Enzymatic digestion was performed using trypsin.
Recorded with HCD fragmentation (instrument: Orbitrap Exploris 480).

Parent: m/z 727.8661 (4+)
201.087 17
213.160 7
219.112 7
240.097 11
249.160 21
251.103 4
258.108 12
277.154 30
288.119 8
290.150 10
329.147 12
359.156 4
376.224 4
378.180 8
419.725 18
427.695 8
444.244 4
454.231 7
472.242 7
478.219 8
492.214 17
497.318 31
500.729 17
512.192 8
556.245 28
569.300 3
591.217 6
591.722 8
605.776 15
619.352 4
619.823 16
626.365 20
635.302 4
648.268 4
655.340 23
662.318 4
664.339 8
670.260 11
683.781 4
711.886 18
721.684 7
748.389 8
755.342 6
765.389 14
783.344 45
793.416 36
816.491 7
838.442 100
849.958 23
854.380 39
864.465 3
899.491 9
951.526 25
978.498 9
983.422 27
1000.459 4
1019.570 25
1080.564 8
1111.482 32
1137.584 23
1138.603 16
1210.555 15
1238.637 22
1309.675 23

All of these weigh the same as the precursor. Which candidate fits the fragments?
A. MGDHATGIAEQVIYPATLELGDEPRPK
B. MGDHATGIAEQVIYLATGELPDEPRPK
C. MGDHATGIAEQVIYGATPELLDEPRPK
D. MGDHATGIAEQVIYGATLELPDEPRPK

Select B (MGDHATGIAEQVIYLATGELPDEPRPK).

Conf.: firm, 99%
Annotated peaks: 201.087 (int AE), 213.160 (int VI), 240.097 (int EQ-H2O), 249.160 (y4++), 258.108 (int EQ), 277.154 (int IY), 288.119 (int TGE), 329.147 (int AEQ), 359.156 (int ATGE), 376.224 (int VIY), 419.725 (y7++), 427.695 (b9++), 492.214 (b10++), 497.318 (y4), 512.192 (b5), 556.245 (b11++), 569.300 (y10++), 605.776 (b12++), 619.823 (y11++), 626.365 (y5), 655.340 (y12++), 662.318 (b13++), 670.260 (b7), 711.886 (y13++), 783.344 (b8), 793.416 (y14++), 838.442 (y7), 849.958 (y15++), 854.380 (b9), 899.491 (y16++), 951.526 (y8), 983.422 (b10), 1080.564 (y9), 1111.482 (b11), 1137.584 (y10), 1210.555 (b12), 1238.637 (y11), 1309.675 (y12)